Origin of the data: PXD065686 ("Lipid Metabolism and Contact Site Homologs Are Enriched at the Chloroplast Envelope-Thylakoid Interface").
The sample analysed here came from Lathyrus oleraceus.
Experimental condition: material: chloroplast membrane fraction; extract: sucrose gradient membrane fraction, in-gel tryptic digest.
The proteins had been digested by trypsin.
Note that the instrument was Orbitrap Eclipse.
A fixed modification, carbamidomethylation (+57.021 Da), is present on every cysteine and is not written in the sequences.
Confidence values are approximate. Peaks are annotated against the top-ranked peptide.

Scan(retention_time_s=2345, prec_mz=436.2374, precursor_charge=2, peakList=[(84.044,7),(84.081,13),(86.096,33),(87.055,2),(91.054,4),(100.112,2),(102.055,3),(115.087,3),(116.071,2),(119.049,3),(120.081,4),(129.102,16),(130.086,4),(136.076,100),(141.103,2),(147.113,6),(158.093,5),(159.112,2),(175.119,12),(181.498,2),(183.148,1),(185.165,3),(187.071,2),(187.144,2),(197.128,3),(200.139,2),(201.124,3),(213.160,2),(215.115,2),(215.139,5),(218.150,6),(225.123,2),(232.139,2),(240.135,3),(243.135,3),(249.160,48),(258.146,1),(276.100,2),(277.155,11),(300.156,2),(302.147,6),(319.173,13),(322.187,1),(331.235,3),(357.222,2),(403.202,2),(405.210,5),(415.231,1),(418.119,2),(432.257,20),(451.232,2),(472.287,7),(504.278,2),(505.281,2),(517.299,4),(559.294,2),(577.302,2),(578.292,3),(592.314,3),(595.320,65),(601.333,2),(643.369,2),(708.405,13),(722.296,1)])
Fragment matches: 175.119 = y1+, 232.139 = y2+, 319.173 = y3+, 432.257 = y4+, 595.320 = y5+, 708.405 = y6+, 277.155 = b2+, 158.093 = y1-NH3+, 215.115 = y2-NH3+, 302.147 = y3-NH3+, 415.231 = y4-NH3+, 578.292 = y5-NH3+, 249.160 = a2+, 201.124 = internal LS, 240.135 = internal LSG-H2O, 258.146 = internal LSG, 86.096 = imm. L/I, 136.076 = imm. Y
Assignment: YLYLSGR 99%
PTMs: none | Elemental formula: C41H62N10O11 | Mass error: +0.3 ppm | Share of listed intensity explained: 69% | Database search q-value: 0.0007 | Precursor neutral mass: 870.460 Da